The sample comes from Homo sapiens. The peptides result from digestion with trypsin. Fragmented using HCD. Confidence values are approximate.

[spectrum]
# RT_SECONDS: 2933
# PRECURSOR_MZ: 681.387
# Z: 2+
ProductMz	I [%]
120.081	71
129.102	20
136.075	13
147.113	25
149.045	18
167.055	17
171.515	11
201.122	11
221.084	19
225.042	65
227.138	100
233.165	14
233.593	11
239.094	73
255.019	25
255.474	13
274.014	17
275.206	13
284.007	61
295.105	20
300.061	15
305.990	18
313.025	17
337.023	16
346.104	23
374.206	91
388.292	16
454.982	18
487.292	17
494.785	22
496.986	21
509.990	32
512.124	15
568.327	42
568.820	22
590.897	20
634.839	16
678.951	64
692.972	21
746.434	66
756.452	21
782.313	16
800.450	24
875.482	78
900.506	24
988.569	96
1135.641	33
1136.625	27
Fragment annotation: 147.113 = y1 +K | 275.206 = y2 +K | 388.292 = y3 +L | 746.434 = y6 +TEQ | 875.482 = y7 +E | 988.569 = y8 +L | 494.785 = y8^2 | 1135.641 = y9 +F | 568.327 = y9^2 | 227.138 = b2 +(ac)-AL | 374.206 = b3 +F | 487.292 = b4 +L | 129.102 = y1-H2O | 120.081 = imm. F
Top candidate: (ac)-ALFLETEQLKK 99%
Elemental formula: C63H104N14O19; Matched intensity: 46%; Bond coverage: 7 of 10; Taxon: Homo sapiens; Measured neutral mass: 1360.759 Da; Residues the ladder does not order: A1-L2, T6-Q8